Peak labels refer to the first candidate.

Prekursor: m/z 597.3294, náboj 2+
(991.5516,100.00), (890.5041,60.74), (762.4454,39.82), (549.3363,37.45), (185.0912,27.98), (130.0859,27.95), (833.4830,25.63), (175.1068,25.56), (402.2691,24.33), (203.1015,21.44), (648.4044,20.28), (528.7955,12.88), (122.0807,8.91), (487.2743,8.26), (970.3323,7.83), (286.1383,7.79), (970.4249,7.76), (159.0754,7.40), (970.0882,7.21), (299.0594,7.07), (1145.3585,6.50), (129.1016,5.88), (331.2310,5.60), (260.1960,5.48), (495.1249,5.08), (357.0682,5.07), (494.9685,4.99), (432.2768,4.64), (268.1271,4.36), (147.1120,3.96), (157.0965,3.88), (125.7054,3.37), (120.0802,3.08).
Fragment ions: y1 = 147.11; y2 = 260.20; y3 = 331.23; y4 = 402.27; y5 = 549.34; y6 = 648.40; y7 = 762.45; y8 = 833.48; y9 = 890.50; y10 = 991.55; b2 = 203.10; y1-H2O = 129.10; y1-NH3 = 130.09; y10-H2O(2+) = 487.27; b2-H2O = 185.09; b3-H2O = 286.14; a2 = 175.11; int(TG) = 159.08; imm. F = 120.08
Proposed peptides:
* TTTGANVFAALK (99%)
Formula: C53H88N14O17; Monoisotopic mass: 1192.6452 Da; Explained intensity: 84%; Bond coverage: 10 of 11; Order not shown by the fragments: none

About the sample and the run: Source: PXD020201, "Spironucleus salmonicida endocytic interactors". Organism: Spironucleus salmonicida. The protease used was trypsin. Spectrometer: Orbitrap Fusion Lumos.